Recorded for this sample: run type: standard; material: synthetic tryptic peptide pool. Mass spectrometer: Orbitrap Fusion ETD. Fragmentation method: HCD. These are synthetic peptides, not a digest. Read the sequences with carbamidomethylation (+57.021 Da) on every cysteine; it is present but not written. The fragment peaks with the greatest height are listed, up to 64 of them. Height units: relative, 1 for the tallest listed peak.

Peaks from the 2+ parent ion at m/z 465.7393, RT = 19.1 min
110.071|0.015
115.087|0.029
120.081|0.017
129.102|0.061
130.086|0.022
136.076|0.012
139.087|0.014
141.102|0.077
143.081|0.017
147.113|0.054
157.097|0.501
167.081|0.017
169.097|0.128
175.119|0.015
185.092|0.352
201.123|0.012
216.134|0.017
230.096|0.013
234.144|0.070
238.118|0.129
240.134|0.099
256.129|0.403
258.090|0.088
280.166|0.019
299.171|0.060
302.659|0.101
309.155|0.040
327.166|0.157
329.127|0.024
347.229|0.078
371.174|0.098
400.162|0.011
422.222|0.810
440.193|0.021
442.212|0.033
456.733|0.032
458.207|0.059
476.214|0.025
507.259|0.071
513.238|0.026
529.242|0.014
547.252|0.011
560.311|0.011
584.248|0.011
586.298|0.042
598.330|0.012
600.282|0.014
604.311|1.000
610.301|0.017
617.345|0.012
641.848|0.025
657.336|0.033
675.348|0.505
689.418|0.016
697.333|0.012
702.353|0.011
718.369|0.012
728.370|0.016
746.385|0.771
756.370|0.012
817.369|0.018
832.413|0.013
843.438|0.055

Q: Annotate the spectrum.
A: [(604.311, "y5"), (422.222, "y8^2"), (746.385, "y7"), (675.348, "y6"), (157.097, "a2"), (256.129, "b3"), (185.092, "b2"), (327.166, "b4"), (238.118, "b3-H2O"), (169.097, "internal-PA"), (302.659, "y5^2"), (240.134, "internal-PAA"), (371.174, "internal-PCL"), (258.090, "internal-PC"), (347.229, "y3"), (141.102, "internal-PA-CO"), (507.259, "y4"), (234.144, "y2"), (129.102, "y1-H2O"), (299.171, "a4"), (458.207, "internal-PCLS"), (843.438, "y8"), (147.113, "y1"), (586.298, "y5-H2O"), (309.155, "b4-H2O"), (657.336, "y6-H2O"), (442.212, "internal-APCL"), (456.733, "parent-H2O^2"), (115.087, "internal-AA-CO"), (329.127, "internal-APC"), (130.086, "y1-NH3"), (143.081, "internal-AA"), (167.081, "b2-H2O"), (610.301, "internal-PAAPCL"), (216.134, "y2-H2O"), (728.370, "y7-H2O"), (230.096, "internal-PC-CO"), (201.123, "internal-LS"), (697.333, "b7"), (400.162, "internal-AAPC"), (584.248, "b6")]

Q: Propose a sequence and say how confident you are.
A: SPAAPCLSK (firm, 99%)

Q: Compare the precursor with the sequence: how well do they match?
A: Theory gives m/z 465.7393; the error is then 0.0 ppm.

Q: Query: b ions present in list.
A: b2, b3, b4, b6 and b7.

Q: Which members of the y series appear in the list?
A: y1, y2, y3, y4, y5, y6, y7 and y8.

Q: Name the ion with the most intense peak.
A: At m/z 604.311: y5, corresponding to the last 5 residues (PCLSK), charge 1+.